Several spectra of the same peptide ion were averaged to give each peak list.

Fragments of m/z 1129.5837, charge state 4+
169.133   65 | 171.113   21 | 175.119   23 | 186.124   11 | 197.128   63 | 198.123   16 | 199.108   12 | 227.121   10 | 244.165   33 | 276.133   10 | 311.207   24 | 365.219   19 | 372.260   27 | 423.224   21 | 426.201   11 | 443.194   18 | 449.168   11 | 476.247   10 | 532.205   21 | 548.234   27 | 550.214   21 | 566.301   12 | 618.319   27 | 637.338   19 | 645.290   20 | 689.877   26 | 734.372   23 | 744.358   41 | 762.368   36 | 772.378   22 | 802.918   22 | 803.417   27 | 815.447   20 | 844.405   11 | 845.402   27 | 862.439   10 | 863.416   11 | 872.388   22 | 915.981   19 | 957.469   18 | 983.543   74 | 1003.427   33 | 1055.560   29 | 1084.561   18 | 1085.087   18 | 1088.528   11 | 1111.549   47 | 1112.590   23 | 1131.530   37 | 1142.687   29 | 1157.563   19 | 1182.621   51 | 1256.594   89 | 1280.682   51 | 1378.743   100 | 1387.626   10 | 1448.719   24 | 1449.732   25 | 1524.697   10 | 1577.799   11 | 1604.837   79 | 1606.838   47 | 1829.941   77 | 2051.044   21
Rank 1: VAPAPQPVHSAPQPAQQAFQPAEPVAAPQPEPVAEPAPVMDKPK (90%)
Chemical formula: C204H316N54O60S; Bonds covered: 12 of 43; Protein match: Cell division protein ZipA (zipA, P77173); Protein positions: 146-189; Protein's organism: Escherichia coli; Stretches of unproven order: V1-A2, P3-A11, P12-Q13, P14-Q20, P21-E23, P24-A27, P28-Q29, P30-E31, P32-V33, A34-V39, M40-D41, P43-K44
Fragment annotation:
- 244.165: y2
- 372.260: y3
- 618.319: y5
- 1182.621: y11
- 1378.743: y13
- 689.877: y13²⁺
- 1604.837: y15
- 802.918: y15²⁺
- 1829.941: y17
- 1084.561: y21²⁺
- 171.113: b2
- 1055.560: b11
- 1280.682: b13
- 2051.044: b20
- 365.219: internal PAPV
- 423.224: internal PEPV
- 426.201: internal QPAE
- 443.194: internal PVMD
- 803.417: y15²⁺ 13C

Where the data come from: Taxonomy: Escherichia coli. Peptides were fragmented with HCD.